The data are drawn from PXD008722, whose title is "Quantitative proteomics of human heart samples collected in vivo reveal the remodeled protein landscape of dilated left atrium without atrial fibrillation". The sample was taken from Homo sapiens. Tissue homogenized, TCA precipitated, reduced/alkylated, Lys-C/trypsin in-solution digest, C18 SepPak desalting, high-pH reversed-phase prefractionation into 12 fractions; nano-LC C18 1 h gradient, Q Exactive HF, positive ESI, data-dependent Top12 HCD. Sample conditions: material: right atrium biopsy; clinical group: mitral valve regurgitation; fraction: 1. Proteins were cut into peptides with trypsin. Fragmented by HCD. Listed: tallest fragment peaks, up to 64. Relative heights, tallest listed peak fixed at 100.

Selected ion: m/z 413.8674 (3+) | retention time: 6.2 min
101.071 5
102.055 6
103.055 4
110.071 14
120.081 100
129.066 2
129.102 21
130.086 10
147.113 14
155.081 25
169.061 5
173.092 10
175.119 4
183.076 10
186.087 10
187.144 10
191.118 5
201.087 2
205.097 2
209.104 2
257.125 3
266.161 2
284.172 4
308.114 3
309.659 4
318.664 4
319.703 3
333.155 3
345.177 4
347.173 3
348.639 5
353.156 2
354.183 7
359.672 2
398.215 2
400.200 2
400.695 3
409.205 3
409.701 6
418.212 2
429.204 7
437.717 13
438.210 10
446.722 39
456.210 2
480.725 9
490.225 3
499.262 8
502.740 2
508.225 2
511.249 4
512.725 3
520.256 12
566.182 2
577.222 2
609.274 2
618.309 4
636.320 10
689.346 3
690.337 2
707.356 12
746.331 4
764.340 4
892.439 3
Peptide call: EAFGQAHTNHK - secure, 99%
Elemental formula: C53H78N18O17
Theoretical neutral mass: 1238.5792 Da
Precursor mass error: +0.9 ppm
Bonds covered: 9 of 10
Source protein: Protein bicaudal D homolog 2 (BICD2, Q8TD16)
Location: 80-90
Organism: Homo sapiens
Neutral mass: 1238.580 Da
Order not shown by the fragments: E1-A2
Peak labels: 120.081: imm F, 446.722: y8^2, 129.102: y1-H2O, 110.071: imm H, 147.113: y1, 437.717: y8-H2O^2, 707.356: y6, 520.256: y9^2, 438.210: y8-NH3^2, 636.320: y5, 186.087: int. GQ, 183.076: b2-H2O, 173.092: a2, 130.086: y1-NH3, 499.262: y4, 354.183: y6^2, 102.055: a1, 409.701: y7-NH3^2, 101.071: imm Q, 511.249: y9-H2O^2, 318.664: y5^2, 345.177: y6-H2O^2, 284.172: y2, 309.659: y5-H2O^2, 618.309: y5-H2O, 347.173: y9^3, 333.155: int. FGQ, 409.205: y7-H2O^2, 892.439: y8, 257.125: int. GQA, 689.346: y6-H2O, 418.212: y7^2, 201.087: b2, 690.337: y6-NH3, 266.161: y2-H2O, 398.215: y3, 353.156: int. HTN, 205.097: int. FG, 209.104: int. AH